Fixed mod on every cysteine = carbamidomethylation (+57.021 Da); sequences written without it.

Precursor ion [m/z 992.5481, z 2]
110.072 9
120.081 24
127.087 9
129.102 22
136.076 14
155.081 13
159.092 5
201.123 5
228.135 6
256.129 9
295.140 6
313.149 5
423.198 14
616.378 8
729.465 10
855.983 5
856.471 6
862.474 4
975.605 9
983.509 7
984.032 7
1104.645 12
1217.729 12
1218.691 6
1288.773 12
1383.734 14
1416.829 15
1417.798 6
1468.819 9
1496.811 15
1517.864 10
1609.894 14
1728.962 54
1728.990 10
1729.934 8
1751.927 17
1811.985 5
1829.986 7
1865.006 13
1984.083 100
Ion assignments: 616.378 (y5), 729.465 (y6), 975.605 (y8), 1104.645 (y9), 1217.729 (y10), 1288.773 (y11), 1416.829 (y13), 1517.864 (y14), 1728.962 (y16), 1829.986 (y17), 155.081 (b2), 256.129 (b3), 1751.927 (b17), 1865.006 (b18), 855.983 (y16-H2O²⁺), 856.471 (y16-NH3²⁺), 1811.985 (y17-H2O), 127.087 (a2), 228.135 (a3), 984.032 (p-NH3²⁺), 1984.083 (p), 295.140 (int(TPN-H2O)), 313.149 (int(TPN)), 120.081 (imm(F))
What it could be:
1. GPTPNTGAALEFVLRNILT - near certain, 99%
Modifications: none; Formula: C89H146N24O27; Mass error: +1.4 ppm; Share of listed intensity explained: 69%; Backbone bonds with an ion: 12 of 18; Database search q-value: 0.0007; Protein: Collagen alpha-3(VI) chain (Col6a3, E9PWQ3); Taxon: Mus musculus; Precursor neutral mass: 1983.082 Da

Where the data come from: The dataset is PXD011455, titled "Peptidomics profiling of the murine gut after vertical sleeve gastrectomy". The sample comes from Mus musculus. Conditions of this sample: extract: 80% acetonitrile supernatant, HLB solid phase extraction, reduced and alkylated peptides. Peptides analyzed as is, no protease digest. MS used: Q Exactive.